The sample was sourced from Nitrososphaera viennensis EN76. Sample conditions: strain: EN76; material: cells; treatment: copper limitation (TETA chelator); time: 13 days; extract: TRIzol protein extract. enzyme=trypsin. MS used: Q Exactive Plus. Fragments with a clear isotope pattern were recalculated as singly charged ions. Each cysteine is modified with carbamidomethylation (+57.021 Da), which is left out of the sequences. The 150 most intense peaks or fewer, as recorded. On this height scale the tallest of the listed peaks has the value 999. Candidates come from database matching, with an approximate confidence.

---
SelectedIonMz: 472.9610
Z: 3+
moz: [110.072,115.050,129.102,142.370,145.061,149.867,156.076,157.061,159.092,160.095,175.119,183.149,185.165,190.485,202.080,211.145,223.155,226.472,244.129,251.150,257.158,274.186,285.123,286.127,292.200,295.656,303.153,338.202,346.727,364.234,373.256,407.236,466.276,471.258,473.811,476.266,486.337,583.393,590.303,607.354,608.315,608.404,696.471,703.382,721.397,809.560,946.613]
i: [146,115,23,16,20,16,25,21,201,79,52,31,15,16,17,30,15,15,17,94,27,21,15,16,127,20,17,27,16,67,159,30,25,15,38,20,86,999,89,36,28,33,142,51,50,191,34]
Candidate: GGSGVIHIIPLVVR
Match confidence: very high
Modifications: none; Monoisotopic mass: 1415.8613 Da; Precursor error: -0.1 ppm; Intensity explained: 81%; Bond coverage: 10 of 13; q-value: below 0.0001; Protein: Thaumarchaeal output domain-containing protein (NVIE_018120, A0A060HRD0); Location: 215-228; Organism: Nitrososphaera viennensis; Measured neutral mass: 1415.861 Da
Explained peaks: 583.393 [y5], 809.560 [y7], 373.256 [y3], 110.072 [Imm-H], 696.471 [y6], 292.200 [y5++], 115.050 [b2], 251.150 [int. IH], 590.303 [b7-H2O], 486.337 [y4], 364.234 [int. IHI], 175.119 [y1], 703.382 [b8-H2O], 721.397 [b8], 946.613 [y8], 608.404 [y11++], 183.149 [int. IP-CO], 211.145 [int. IP], 608.315 [b7], 257.158 [y2-NH3], 466.276 [b10++], 274.186 [y2], 145.061 [int. GS], 295.656 [b7-H2O++], 202.080 [b3], 244.129 [int. SGV], 471.258 [b6], 223.155 [int. IH-CO]